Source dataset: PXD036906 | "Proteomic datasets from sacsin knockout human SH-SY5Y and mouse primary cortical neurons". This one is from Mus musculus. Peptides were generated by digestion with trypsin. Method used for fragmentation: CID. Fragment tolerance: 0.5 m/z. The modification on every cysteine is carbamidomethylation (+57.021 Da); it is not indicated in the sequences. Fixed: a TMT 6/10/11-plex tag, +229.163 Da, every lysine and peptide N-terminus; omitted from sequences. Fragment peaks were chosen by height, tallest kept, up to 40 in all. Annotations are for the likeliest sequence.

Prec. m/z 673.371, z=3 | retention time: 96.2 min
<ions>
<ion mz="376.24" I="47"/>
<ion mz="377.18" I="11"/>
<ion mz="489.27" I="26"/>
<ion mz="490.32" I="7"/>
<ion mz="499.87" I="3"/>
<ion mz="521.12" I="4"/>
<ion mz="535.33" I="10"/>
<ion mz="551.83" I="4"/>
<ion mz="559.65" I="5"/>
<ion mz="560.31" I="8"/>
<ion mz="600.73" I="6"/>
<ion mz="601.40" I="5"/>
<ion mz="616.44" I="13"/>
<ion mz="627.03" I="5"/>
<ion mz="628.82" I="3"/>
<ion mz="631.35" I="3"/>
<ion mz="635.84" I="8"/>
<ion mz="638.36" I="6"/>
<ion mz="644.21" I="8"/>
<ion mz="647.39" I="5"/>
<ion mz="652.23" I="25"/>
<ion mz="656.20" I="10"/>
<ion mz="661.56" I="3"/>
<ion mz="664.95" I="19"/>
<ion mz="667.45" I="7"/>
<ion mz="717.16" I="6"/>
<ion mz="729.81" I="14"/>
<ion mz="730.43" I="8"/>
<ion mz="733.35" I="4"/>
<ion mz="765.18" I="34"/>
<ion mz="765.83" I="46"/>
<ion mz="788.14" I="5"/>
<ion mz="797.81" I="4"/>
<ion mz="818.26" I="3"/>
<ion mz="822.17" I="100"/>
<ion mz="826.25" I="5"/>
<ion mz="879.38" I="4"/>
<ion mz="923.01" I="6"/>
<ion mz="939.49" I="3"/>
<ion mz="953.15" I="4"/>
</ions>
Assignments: y(1) +K at 376.24, y(2) +I at 489.27, y(3) +A at 560.31, b(5) at 644.21, b(9)++ at 499.87, b(10)++ +A at 535.33, b(11)++ +M at 600.73, b(13)++ +EE at 729.81, b(14)++ +A at 765.83, b(15)++ +I at 822.17, b(12)-H2O++ at 656.20, y(1) isotope at 377.18, y(2) isotope at 490.32
Proposed peptides: {"GEGGNGLLAAMEEAIK": 0.90}
PTMs: only the fixed ones | Molecular formula: C81[13C]8H150N20[15N]2O28S | Calculated monoisotopic mass: 2017.0920 Da | From protein: Ryanodine receptor 2 (Ryr2, E9Q401) | Residues: 2336-2351 | Organism: Mus musculus | Measured neutral mass: 2017.091 Da | Order not shown by the fragments: G1-N5, G6-A9